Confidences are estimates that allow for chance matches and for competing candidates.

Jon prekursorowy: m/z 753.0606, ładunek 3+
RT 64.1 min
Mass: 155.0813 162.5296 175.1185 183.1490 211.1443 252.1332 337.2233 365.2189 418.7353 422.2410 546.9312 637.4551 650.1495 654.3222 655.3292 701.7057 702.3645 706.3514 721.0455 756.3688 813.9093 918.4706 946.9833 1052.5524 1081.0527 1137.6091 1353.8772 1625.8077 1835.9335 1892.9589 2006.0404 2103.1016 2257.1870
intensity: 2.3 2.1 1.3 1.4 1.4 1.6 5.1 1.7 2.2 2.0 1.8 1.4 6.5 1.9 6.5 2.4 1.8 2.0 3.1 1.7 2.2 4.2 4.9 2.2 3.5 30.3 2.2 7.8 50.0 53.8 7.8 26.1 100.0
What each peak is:
y1	175.1185
y10	1137.6091
y15	1625.8077
y17	1835.9335
y17 2+	918.4706
y18	1892.9589
y18 2+	946.9833
y19	2006.0404
y20	2103.1016
y20 3+	701.7057
b2	155.0813
b3	252.1332
b4	365.2189
b5	422.2410
a4	337.2233
internal PL-CO	183.1490
internal PL	211.1443
Possible peptides:
1) PGPLGPLNTSADSPQVPSRPNR, 0.90
Molecular formula: C96H157N31O32
Error: -0.5 ppm
Matched intensity: 59%
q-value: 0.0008
Order taken from the database: P1-G2, P6-L7, N8-D12, S13-N21

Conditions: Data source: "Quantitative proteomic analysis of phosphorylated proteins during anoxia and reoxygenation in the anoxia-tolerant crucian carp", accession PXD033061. Taxonomy: Carassius carassius. The study asks how protein phosphorylation in the brain and liver of the anoxia-tolerant crucian carp changes during anoxia and reoxygenation. Fish were kept 5 days in normoxia, 5 days in anoxia, or 5 days in anoxia followed by 1 day of reoxygenation, and phosphopeptides were quantified label-free. This deposit holds only brain runs. Recorded for this sample: material: brain; extract: phosphopeptides (TiO2 enrichment). The protein sample was treated with trypsin for digestion. Instrument used: Q Exactive.